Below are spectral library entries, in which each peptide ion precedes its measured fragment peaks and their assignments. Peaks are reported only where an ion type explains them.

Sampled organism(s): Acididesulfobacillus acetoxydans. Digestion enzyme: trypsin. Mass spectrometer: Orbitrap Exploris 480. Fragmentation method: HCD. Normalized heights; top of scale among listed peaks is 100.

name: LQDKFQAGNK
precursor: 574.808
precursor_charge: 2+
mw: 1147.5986
m/z (Th)	Int.	Annotation
101.071	6	Q immonium
129.103	59	y(1)-H2O
130.087	6	y(1)-NH3
147.113	23	y(1)
225.125	13	b(2)-NH3
242.150	42	b(2)
244.095	9	int QD
244.131	14	y(2)-NH3
261.158	6	y(2)
318.178	12	y(3)
340.151	8	b(3)-NH3
357.180	16	b(3)
389.214	30	y(4)
396.722	5	y(7)(2+)
500.254	10	y(5)-NH3
509.261	43	y(9)-H2O(2+)
509.755	60	y(9)-NH3(2+)
517.275	18	y(5)
518.263	29	y(9)(2+)
565.805	13	parent-H2O(2+)
566.301	16	parent-NH3(2+)
632.339	11	b(5)
647.317	7	y(6)-NH3
664.344	39	y(6)
760.403	10	b(6)
792.439	26	y(7)
889.454	10	y(8)-H2O
890.443	14	y(8)-NH3
907.469	100	y(8)
1002.512	5	b(9)
1018.502	10	y(9)-NH3
1035.532	7	y(9)
Certainty: confident, 99%

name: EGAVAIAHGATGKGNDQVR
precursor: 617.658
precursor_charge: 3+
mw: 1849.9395
m/z (Th)	Int.	Annotation
110.072	57	H immonium
175.120	28	y(1)
187.073	10	b(2)
258.110	22	b(3)
339.168	19	b(4)-H2O
402.249	9	y(3)
410.205	19	b(5)-H2O
551.788	15	y(11)(2+)
611.652	20	parent-H2O(3+)
620.314	48	y(12)(2+)
655.837	40	y(13)(2+)
688.342	20	y(6)
712.375	41	y(14)(2+)
747.895	100	y(15)(2+)
797.431	26	y(16)(2+)
832.948	9	y(17)(2+)
873.468	7	y(8)
974.497	13	y(9)
1102.565	20	y(11)
Certainty: confident, 99%

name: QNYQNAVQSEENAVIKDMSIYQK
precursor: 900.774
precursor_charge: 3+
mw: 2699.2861
m/z (Th)	Int.	Annotation
101.071	54	a(1)
129.103	64	y(1)-H2O
136.076	96	Y immonium
147.114	38	y(1)
225.100	21	b(2)-H2O
226.084	42	b(2)-NH3
243.111	79	b(2)
257.161	20	y(2)-H2O
258.145	27	y(2)-NH3
275.172	30	y(2)
292.129	48	int YQ
389.148	61	b(3)-NH3
406.176	47	b(3)
438.235	62	y(3)
506.767	22	y(8)(2+)
517.211	21	b(4)-NH3
631.251	33	b(5)-NH3
638.342	18	y(5)
702.290	84	b(6)-NH3
769.398	28	y(6)
800.369	28	b(7)-H2O
877.937	58	y(15)(2+)
884.425	43	y(7)
894.767	76	parent-H2O(3+)
928.435	22	b(8)-H2O
933.457	77	y(16)-NH3(2+)
941.971	100	y(16)(2+)
991.508	70	y(17)(2+)
1012.512	54	y(8)
1027.015	45	y(18)(2+)
1075.524	28	y(19)-NH3(2+)
1084.049	53	y(19)(2+)
1125.594	54	y(9)
1139.557	32	y(20)-NH3(2+)
1224.660	20	y(10)
1229.604	24	y(21)(2+)
1230.115	45	y(21)(2+) iso1
Certainty: confident, 99%